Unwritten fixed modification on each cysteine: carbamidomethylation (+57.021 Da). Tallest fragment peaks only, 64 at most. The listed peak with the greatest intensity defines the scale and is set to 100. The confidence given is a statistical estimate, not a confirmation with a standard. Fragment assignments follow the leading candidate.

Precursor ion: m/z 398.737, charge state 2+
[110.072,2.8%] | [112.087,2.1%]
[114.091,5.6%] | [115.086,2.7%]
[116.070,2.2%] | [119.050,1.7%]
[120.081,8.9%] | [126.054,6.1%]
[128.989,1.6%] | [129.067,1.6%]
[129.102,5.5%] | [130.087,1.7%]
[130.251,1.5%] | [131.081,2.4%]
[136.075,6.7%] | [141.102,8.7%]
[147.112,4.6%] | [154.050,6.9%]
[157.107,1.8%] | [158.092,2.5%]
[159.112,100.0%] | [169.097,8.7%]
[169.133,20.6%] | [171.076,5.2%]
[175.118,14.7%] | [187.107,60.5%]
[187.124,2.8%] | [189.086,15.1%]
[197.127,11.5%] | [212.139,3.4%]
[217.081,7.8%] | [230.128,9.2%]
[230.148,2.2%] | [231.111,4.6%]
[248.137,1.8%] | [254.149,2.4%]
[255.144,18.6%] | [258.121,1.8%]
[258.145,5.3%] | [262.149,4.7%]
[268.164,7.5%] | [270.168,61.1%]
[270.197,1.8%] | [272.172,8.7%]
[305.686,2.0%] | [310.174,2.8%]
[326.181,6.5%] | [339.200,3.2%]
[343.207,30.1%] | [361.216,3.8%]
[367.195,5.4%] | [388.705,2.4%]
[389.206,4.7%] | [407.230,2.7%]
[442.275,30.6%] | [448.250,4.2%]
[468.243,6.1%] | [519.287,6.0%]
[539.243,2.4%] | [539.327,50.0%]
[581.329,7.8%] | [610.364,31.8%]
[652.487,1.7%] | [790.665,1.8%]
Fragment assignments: 175.118 -> y1 +R; 272.172 -> y2 +P; 343.207 -> y3 +A; 442.275 -> y4 +V; 539.327 -> y5 +P; 270.168 -> y5++; 610.364 -> y6 +A; 305.686 -> y6++; 187.107 -> b2 +SV; 258.145 -> b3 +A; 157.107 -> y1-H2O; 158.092 -> y1-NH3; 255.144 -> y2-NH3; 326.181 -> y3-NH3; 169.097 -> b2-H2O; 159.112 -> a2; 230.148 -> a3; 169.133 -> internal PV-CO; 197.127 -> internal PV; 268.164 -> internal VAP; 339.200 -> internal APVA; 112.087 -> R-NH3 immonium
Top hit: SVAPVAPR
Est. probability: 99%
Modified residues: none
Calculated monoisotopic mass: 795.4603 Da
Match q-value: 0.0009
Residues whose order the peaks leave open: S1-V2

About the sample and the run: enzyme=trypsin. Peptides were fragmented with HCD and the spectra were recorded on Q Exactive.